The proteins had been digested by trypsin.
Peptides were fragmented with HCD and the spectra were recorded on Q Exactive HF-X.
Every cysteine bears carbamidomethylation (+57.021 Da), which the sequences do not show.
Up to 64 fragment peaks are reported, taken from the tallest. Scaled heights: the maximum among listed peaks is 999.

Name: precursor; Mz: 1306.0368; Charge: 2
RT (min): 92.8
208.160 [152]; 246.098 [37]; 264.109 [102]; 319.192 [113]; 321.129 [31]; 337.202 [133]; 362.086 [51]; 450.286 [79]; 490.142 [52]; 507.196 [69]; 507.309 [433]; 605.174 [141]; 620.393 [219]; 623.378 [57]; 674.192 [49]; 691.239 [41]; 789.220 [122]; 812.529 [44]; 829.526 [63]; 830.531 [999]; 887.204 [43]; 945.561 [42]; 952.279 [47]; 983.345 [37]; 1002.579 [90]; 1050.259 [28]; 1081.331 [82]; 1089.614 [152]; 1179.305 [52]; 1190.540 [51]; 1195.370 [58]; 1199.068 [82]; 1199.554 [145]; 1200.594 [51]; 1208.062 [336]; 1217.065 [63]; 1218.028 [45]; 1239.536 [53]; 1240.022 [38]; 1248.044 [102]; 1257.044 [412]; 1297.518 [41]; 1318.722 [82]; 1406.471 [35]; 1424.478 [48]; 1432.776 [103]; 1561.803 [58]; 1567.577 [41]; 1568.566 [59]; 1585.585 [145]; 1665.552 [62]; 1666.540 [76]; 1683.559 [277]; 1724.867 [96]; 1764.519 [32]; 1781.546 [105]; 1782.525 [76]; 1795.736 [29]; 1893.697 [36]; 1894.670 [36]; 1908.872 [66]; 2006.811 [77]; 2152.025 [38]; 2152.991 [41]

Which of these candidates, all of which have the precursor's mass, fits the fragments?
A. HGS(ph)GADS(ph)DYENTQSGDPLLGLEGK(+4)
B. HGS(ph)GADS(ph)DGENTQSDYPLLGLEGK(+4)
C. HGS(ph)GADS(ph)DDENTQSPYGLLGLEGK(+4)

A, i.e. HGS(ph)GADS(ph)DYENTQSGDPLLGLEGK(+4).

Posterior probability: 0.99
Fragment ions:
208.160: y2
264.109: b3-H3PO4
319.192: y3-H2O
321.129: b4-H3PO4
337.202: y3
362.086: b3
450.286: y4
490.142: b5
507.196: b6-H3PO4
507.309: y5
605.174: b6
620.393: y6
623.378: int PLLGLE
674.192: b7-H3PO4
789.220: b8-H3PO4
812.529: y8-H2O
830.531: y8
887.204: b8
945.561: y9
952.279: b9-H3PO4
1002.579: y10
1050.259: b9
1081.331: b10-H3PO4
1089.614: y11
1179.305: b10
1195.370: b11-H3PO4
1257.044: precursor-H3PO4(2+)
1297.518: precursor-NH3(2+)
1318.722: y13
1424.478: b13-H3PO4
1432.776: y14
1561.803: y15
1683.559: b16-H3PO4
1724.867: y16
1764.519: b16-NH3
1781.546: b16
1893.697: b18-H3PO4
2152.025: y21-H3PO4